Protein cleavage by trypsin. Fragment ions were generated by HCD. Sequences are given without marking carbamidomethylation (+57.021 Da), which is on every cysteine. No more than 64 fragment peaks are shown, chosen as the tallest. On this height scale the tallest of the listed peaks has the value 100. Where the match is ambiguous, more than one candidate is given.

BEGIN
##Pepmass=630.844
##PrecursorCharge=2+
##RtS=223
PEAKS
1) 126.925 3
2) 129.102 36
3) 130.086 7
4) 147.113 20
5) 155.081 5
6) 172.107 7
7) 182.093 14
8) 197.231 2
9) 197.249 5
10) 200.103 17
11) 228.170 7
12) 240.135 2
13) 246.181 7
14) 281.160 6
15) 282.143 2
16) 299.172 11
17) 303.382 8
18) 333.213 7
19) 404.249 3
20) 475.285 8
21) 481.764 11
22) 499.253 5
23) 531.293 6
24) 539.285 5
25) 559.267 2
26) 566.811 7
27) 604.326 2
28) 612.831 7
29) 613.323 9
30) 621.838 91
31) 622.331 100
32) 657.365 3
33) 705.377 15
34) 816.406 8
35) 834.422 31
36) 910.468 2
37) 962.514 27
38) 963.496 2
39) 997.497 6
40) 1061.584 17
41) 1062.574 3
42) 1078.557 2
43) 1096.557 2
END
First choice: QAVKETEAASVK
Confidence in the match: 99%
Mods: none
Chemical formula: C53H93N15O20
Monoisotopic mass: 1259.6721 Da
Neutral mass: 1259.673 Da
Residues the ladder does not order: none
Labelled peaks:
- 147.113: y1
- 246.181: y2
- 333.213: y3
- 404.249: y4
- 475.285: y5
- 604.326: y6
- 705.377: y7
- 834.422: y8
- 962.514: y9
- 481.764: y9++
- 1061.584: y10
- 531.293: y10++
- 566.811: y11++
- 200.103: b2
- 299.172: b3
- 657.365: b6
- 129.102: y1-H2O
- 130.086: y1-NH3
- 228.170: y2-H2O
- 816.406: y8-H2O
- 182.093: b2-H2O
- 281.160: b3-H2O
- 282.143: b3-NH3
- 539.285: b5-NH3
- 910.468: b9-H2O
- 997.497: b10-H2O
- 499.253: b10-H2O++
- 1096.557: b11-H2O
- 172.107: a2
- 621.838: precursor-H2O++
- 622.331: precursor-NH3++